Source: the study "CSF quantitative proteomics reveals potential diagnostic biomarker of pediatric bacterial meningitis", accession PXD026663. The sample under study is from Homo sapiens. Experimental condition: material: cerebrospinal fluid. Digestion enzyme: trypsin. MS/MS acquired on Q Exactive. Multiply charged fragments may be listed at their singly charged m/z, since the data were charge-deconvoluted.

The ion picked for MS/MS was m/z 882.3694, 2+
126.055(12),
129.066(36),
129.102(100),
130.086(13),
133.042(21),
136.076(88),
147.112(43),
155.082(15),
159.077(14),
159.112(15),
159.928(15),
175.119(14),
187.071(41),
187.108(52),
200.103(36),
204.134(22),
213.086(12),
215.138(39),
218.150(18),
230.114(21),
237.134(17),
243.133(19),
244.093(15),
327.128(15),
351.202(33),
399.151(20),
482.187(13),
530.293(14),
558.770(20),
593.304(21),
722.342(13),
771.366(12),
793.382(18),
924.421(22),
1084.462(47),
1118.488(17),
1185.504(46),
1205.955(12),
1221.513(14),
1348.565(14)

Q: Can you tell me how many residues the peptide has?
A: Peptide length = 16 residues.

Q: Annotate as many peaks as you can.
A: 147.112: y1+; 204.134: y2+; 351.202: y3+; 593.304: y5+; 722.342: y6+; 793.382: y7+; 924.421: y8+; 1084.462: y9+; 1185.504: y10+; 1348.565: y11+; 187.071: b2+; 129.102: y1-H2O+; 130.086: y1-NH3+; 187.108: y2-NH3+; 159.077: a2+; 230.114: a3+; 129.066: int(AG); 244.093: int(EN); 133.042: imm(C(cam)); 136.076: imm(Y)

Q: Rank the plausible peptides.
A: ADAGTYTC(+57.02)MAENQFGK
Confidence: secure, 99%
Also possible: -